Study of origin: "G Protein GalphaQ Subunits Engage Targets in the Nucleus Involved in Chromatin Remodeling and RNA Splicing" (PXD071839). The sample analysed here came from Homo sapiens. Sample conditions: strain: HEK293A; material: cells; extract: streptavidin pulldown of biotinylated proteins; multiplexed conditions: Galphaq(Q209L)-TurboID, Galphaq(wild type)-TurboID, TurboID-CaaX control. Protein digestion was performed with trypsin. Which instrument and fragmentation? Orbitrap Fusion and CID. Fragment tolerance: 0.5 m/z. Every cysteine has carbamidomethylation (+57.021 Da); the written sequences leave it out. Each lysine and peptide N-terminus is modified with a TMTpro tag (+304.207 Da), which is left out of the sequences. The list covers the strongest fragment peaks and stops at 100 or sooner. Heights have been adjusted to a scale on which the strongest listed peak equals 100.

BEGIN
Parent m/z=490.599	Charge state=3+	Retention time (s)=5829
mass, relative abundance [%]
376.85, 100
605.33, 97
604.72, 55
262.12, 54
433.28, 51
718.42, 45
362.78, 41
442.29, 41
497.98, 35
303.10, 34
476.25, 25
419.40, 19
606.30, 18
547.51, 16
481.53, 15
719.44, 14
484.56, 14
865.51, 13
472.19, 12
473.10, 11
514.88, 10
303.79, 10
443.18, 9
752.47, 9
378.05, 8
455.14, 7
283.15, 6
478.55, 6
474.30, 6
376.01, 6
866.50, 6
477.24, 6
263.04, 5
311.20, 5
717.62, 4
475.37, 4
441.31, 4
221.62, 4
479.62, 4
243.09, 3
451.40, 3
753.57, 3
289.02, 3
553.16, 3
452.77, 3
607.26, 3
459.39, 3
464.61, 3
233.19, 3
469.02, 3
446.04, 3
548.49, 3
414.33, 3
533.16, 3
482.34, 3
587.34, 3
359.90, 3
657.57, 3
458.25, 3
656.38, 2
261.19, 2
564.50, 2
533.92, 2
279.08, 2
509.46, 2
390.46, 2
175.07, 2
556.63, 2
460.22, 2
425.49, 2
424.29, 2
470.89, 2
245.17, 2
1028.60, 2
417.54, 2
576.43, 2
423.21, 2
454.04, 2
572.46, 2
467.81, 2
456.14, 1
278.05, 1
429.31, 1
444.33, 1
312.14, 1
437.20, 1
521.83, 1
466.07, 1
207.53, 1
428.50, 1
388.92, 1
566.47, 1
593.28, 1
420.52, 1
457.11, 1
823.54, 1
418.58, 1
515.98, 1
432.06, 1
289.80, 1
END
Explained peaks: y2 +SR 262.12; y4 +VN(deam) 476.25; y6 +IE 718.42; y6^2 359.90; y8^2 +YF 514.88; b1 +H 442.29; b1^2 221.62; b3 +YF 752.47; b3^2 376.85; b5^2 +IE 497.98; b6^2 +V 547.51; b7^2 +N(deam) 604.72; y4-H2O 458.25; a1 414.33; y5^2 or b2^2 303.10; y7^2 or b4^2 433.28; y5 or b2 605.33; b4 or y7 865.51; prec-H2O^3 484.56; b1 iso1 443.18; y4 iso1 477.24; y6 iso1 719.44; b3 iso1 753.57
ID: HYFIEVN(deam)SR (0.90)
PTMs: deamidation on N7 | Molecular formula: C61[13C]7H101N15[15N]2O19 | Monoisotopic mass: 1468.7635 Da | Explained intensity: 68% | Protein: Pyruvate carboxylase, mitochondrial (PC, P11498) | Protein positions: 320-328 | Taxon: Homo sapiens | Order taken from the database: Y2-F3, I4-E5, S8-R9